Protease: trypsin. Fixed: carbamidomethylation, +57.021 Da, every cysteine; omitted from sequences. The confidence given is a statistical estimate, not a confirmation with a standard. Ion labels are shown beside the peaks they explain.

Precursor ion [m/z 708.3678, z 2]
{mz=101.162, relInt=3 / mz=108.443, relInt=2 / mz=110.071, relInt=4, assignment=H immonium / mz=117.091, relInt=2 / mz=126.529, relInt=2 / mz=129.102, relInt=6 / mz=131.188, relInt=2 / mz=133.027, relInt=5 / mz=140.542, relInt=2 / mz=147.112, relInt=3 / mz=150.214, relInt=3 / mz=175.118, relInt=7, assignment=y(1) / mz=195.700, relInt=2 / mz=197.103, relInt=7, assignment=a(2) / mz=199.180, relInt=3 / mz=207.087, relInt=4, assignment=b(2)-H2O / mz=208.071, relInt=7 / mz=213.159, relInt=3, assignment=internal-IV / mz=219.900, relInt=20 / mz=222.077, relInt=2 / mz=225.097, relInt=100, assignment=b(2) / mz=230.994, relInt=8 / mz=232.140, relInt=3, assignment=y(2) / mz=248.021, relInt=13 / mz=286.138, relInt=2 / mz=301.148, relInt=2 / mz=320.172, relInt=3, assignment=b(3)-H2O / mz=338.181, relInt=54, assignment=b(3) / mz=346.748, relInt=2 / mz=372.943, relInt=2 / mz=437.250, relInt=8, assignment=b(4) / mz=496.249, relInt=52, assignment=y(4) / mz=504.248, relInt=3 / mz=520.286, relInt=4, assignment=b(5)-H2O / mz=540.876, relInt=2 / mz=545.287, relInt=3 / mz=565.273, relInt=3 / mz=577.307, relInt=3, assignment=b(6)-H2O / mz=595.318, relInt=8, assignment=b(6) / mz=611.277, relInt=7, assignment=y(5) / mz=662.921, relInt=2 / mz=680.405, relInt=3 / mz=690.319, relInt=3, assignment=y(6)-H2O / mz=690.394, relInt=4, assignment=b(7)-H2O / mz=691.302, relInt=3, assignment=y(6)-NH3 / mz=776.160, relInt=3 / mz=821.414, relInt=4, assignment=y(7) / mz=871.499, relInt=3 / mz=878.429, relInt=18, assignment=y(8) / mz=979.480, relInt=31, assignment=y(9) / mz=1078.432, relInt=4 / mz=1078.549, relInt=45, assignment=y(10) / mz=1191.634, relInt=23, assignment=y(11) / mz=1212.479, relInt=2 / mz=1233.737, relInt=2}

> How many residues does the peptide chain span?
It has 13 residues.

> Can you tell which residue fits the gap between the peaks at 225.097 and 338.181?
The difference is 113.084, which corresponds to leucine or isoleucine (L/I), residue mass 113.084.

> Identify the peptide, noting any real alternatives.
SHIVTGLPDTYGR - near certain, 99%